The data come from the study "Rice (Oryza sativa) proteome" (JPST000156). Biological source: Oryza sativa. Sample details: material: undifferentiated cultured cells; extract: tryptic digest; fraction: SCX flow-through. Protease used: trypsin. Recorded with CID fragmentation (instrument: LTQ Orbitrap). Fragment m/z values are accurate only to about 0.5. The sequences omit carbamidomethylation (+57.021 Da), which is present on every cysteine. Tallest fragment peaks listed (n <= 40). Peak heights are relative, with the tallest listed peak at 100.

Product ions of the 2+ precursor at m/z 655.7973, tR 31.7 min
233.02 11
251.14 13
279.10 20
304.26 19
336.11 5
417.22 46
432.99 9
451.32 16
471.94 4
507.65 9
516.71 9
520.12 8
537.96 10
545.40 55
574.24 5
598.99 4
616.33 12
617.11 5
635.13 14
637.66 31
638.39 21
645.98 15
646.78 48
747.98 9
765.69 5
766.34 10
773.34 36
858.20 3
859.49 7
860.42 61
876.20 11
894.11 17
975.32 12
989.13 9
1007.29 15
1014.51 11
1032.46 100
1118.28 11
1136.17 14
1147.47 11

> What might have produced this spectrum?
YDGDSDLQLER
ID confidence: confident

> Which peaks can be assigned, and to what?
251.14: a2, 279.10: b2, 304.26: y2, 336.11: b3, 417.22: y3, 432.99: b4-18, 451.32: b4, 516.71: y9^2, 520.12: b5-18, 537.96: b5, 545.40: y4, 574.24: y10^2, 635.13: b6-18, 646.78: prec-18^2, 766.34: b7, 773.34: y6, 860.42: y7, 876.20: b8-18, 894.11: b8, 975.32: y8, 1007.29: b9, 1014.51: y9-18, 1032.46: y9, 1118.28: b10-18, 1147.47: y10

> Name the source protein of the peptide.
Tubulin beta-2 chain (TUBB2, Q8H7U1), residues 36 to 46; number of other genes with the same peptide: 2.

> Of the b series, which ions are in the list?
b2, b3, b4, b5, b7, b8 and b9.

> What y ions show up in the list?
y2, y3, y4, y6, y7, y8, y9 and y10.

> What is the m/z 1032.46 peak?
m/z 1032.46 is assigned as y9, that is, the last 9 residues (GDSDLQLER), charge 1+.